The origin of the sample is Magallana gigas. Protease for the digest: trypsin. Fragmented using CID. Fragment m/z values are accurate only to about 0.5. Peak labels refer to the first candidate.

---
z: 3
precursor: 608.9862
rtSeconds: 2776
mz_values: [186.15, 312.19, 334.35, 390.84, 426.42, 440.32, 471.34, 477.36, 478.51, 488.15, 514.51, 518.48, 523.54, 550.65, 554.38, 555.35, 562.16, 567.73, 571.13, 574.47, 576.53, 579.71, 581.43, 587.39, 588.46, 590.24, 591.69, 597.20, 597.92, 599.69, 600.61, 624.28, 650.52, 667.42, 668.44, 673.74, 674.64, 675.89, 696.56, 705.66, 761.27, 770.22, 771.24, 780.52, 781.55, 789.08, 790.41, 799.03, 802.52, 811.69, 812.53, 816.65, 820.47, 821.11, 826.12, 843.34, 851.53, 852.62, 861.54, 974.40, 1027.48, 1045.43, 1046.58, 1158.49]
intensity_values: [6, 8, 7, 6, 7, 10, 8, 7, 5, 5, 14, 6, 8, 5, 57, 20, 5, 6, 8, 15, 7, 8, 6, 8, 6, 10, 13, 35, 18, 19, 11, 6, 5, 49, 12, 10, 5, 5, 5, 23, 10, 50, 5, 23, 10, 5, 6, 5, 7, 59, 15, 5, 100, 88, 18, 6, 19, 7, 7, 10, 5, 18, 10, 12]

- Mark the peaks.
  312.19 = y2 +HR; 440.32 = y3 +Q; 554.38 = y4 +N; 667.42 = y5 +L; 334.35 = y5^2; 780.52 = y6 +I; 390.84 = y6^2; 851.53 = y7 +A; 426.42 = y7^2; 518.48 = y9^2 +AL; 705.66 = y12^2 +NME; 770.22 = y13^2 +E; 820.47 = y14^2 +T; 590.24 = y15^3 +K; 186.15 = b2 +GK; 790.41 = b7; 861.54 = b8 +A; 974.40 = b9 +L; 1045.43 = b10 +A; 523.54 = b10^2; 1158.49 = b11 +I; 826.12 = b15^2; 811.69 = y14-18^2; 514.51 = b10-18^2; 555.35 = y4 iso1; 668.44 = y5 iso1; 781.55 = y6 iso1; 852.62 = y7 iso1; 1046.58 = b10 iso1

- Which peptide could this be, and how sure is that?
  GKTENMEALAILNQHR
Assignment confidence: confident, 99%
Other candidates: nothing close

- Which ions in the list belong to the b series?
  b2, b7, b8, b9, b10, b11 and b15.

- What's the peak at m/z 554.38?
  The ion y4 gives the peak at m/z 554.38; it corresponds to the last 4 residues (NQHR), charge 1+.

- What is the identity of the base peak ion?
  The annotation at m/z 820.47 is y14^2, which stands for the last 14 residues (TENMEALAILNQHR), charge 2+.